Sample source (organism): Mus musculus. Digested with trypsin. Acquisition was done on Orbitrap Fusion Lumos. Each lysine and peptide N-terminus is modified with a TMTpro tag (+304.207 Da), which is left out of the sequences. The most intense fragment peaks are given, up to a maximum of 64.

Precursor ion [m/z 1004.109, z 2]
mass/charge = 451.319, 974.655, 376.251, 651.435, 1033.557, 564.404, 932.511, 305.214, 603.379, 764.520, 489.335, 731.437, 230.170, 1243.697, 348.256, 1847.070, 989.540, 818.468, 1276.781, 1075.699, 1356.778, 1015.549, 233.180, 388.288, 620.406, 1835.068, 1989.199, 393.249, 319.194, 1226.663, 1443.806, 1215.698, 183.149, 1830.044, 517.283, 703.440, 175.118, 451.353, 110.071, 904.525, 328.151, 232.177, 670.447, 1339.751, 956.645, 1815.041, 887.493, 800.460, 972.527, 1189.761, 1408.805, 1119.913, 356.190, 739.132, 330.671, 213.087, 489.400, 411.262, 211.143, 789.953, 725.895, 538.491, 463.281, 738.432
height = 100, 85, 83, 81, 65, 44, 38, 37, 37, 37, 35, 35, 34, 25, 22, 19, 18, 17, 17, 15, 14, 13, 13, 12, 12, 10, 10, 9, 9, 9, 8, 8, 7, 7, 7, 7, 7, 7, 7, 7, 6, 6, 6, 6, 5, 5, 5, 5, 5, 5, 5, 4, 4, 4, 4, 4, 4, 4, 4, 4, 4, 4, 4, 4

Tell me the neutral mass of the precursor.
With 1.00728 as the proton mass, (m/z − 1.00728) × 2 = 2006.203 Da.

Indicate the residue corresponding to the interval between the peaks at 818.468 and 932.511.
gap=114.043; residue=asparagine (N); residue mass=114.043

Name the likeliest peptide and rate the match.
ALNQSNTPLLSLK [0.99]

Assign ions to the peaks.
451.319,y1
974.655,y6
376.251,b1
651.435,y3
1033.557,b7
564.404,y2
932.511,b6
305.214,cleaved tag
603.379,b3
764.520,y4
489.335,b2
731.437,b4
1243.697,b9
348.256,a1
818.468,b5
1276.781,y9
1075.699,y7
1356.778,b10
1015.549,b7-H2O
1226.663,b9-NH3
1443.806,b11
1215.698,a9
183.149,internal PL-CO
703.440,a4
1339.751,b10-NH3
956.645,y6-H2O
800.460,b5-H2O
356.190,internal LNQ
411.262,internal PLLS
211.143,internal PL

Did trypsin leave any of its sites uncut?
Count: 0.

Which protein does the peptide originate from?
Two pore calcium channel protein 1 (Tpcn1, Q9EQJ0), residues 386 to 398.

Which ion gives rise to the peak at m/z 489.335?
The peak at m/z 489.335 is assigned to b2, which represents the first 2 residues (AL), charge 1+.